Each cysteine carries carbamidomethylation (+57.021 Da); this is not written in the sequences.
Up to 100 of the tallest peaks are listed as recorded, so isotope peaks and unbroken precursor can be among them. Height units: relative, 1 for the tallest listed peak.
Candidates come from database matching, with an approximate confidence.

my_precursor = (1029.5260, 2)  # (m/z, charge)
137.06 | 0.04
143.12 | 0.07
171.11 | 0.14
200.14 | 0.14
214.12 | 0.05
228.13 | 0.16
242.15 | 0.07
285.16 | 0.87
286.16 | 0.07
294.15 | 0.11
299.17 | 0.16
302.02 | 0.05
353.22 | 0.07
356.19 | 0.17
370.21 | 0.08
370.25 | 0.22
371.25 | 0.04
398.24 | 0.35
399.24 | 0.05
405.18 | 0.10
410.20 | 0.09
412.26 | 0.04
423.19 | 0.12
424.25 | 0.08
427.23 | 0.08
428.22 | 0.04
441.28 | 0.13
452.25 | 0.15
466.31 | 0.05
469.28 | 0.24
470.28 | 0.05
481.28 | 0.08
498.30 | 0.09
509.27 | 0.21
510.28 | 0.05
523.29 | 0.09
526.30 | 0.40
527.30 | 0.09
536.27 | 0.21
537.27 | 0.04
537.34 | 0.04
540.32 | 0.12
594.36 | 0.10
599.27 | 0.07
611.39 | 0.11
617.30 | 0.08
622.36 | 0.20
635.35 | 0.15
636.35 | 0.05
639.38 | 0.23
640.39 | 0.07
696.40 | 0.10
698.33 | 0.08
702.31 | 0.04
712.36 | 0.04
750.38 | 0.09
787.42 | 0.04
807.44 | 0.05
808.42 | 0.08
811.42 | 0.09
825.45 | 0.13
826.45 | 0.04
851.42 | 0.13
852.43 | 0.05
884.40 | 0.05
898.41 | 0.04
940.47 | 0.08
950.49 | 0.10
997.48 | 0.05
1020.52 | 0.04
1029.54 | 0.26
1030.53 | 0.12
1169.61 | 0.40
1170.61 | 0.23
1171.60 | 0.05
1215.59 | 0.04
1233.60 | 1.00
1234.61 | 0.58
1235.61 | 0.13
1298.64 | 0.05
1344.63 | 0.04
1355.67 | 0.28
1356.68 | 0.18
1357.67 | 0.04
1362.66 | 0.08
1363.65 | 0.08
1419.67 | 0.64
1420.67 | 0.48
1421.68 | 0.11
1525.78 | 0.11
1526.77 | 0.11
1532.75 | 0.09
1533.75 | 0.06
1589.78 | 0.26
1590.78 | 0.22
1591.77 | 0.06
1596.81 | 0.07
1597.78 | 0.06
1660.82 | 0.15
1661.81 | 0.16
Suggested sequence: AVNIAGIGEPGEVTDVIEM(+15.99)K [0.99]
Chemical formula: C88H148N22O32S
Monoisotopic mass: 2057.0351 Da
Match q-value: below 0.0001
Protein match: Titin (TTN, Q8WZ42)
Location: 17424-17443
Protein's organism: Homo sapiens
Order not fixed by the main ion series: A1-V2, P10-E12, M19-K20
Fragment assignments:
| m/z | ion |
|---|---|
| 143.12 | a2 |
| 171.11 | b2 |
| 200.14 | int. NI-28 |
| 214.12 | int. VN |
| 228.13 | int. NI |
| 242.15 | int. IAG |
| 285.16 | b3 |
| 286.16 | b3 13C |
| 294.15 | y2 |
| 299.17 | int. NIA |
| 356.19 | int. NIAG |
| 398.24 | b4 |
| 399.24 | b4 13C |
| 405.18 | y3-18 |
| 423.19 | y3 |
| 441.28 | a5 |
| 452.25 | b5-17 |
| 469.28 | b5 |
| 470.28 | b5 13C |
| 498.30 | a6 |
| 509.27 | b6-17 |
| 510.28 | b6-17 13C |
| 526.30 | b6 |
| 527.30 | b6 13C |
| 536.27 | y4 |
| 599.27 | int. PGEVTD |
| 611.39 | a7 |
| 617.30 | y11^2 |
| 622.36 | b7-17 |
| 635.35 | y5 |
| 636.35 | y5 13C |
| 639.38 | b7 |
| 640.39 | b7 13C |
| 696.40 | b8 |
| 750.38 | y6 |
| 787.42 | y7-64 |
| 807.44 | b9-18 |
| 808.42 | b9-17 |
| 825.45 | b9 |
| 826.45 | b9 13C |
| 851.42 | y7 |
| 852.43 | y7 13C |
| 950.49 | y8 |
| 1020.52 | parent-18^2 |
| 1169.61 | y11-64 |
| 1170.61 | y11-64 13C |
| 1215.59 | y11-18 |
| 1233.60 | y11 |
| 1234.61 | y11 13C |
| 1235.61 | y11 13C2 |
| 1298.64 | y12-64 |
| 1344.63 | y12-18 |
| 1355.67 | y13-64 |
| 1356.68 | y13-64 13C |
| 1357.67 | y13-64 13C2 |
| 1362.66 | y12 |
| 1419.67 | y13 |
| 1420.67 | y13 13C |
| 1421.68 | y13 13C2 |
| 1525.78 | y15-64 |
| 1526.77 | y15-64 13C |
| 1532.75 | y14 |
| 1533.75 | y14 13C |
| 1589.78 | y15 |
| 1590.78 | y15 13C |
| 1596.81 | y16-64 |
| 1660.82 | y16 |

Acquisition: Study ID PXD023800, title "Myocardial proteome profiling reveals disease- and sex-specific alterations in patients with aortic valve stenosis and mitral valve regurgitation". Organism(s): Homo sapiens. The sample: run type: pooled QC; method: Q Exactive HF-X, label-free data-dependent acquisition, unfractionated. Digest: trypsin. The fragments were produced by HCD.